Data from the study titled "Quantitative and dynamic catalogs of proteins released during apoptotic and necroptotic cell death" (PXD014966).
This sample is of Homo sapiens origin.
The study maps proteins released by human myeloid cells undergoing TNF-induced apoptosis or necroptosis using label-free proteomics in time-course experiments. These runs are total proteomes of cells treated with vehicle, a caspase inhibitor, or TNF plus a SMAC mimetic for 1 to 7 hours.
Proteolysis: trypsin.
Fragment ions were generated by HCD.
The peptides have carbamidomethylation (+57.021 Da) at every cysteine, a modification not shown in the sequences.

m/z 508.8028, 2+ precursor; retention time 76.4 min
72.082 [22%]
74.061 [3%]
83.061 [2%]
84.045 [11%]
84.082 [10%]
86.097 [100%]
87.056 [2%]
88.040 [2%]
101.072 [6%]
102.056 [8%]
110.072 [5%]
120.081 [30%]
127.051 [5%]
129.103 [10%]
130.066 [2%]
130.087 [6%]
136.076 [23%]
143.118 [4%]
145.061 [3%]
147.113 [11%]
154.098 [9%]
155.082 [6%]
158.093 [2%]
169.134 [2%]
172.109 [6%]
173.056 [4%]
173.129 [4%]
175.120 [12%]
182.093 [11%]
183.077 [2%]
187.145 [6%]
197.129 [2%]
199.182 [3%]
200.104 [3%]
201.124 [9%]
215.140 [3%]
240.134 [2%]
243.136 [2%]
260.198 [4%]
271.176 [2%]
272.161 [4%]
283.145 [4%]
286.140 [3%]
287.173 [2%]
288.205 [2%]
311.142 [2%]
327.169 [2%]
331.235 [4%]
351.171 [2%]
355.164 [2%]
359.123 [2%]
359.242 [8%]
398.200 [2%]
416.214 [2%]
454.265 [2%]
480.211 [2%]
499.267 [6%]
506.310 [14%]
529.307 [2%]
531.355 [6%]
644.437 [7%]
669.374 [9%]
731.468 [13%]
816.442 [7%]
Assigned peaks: 147.113: y1+ +K | 260.198: y2+ +L | 331.235: y3+ +A | 531.355: y5+ +SL | 644.437: y6+ +L | 731.468: y7+ +S | 173.056: b2+ +GD | 286.140: b3+ +L | 129.103: y1-H2O+ | 130.087: y1-NH3+ | 355.164: b4-H2O+ | 145.061: a2+ | 272.161: int(SLA) | 84.082: imm. K-NH3 | 86.097: imm. L/I | 88.040: imm. D
Hits:
  GDLSLSLALK - confident, 99%
Mods: none
Formula: C45H81N11O15
Monoisotopic mass: 1015.5914 Da
Matched intensity: 40%
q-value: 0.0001
Neutral mass: 1015.591 Da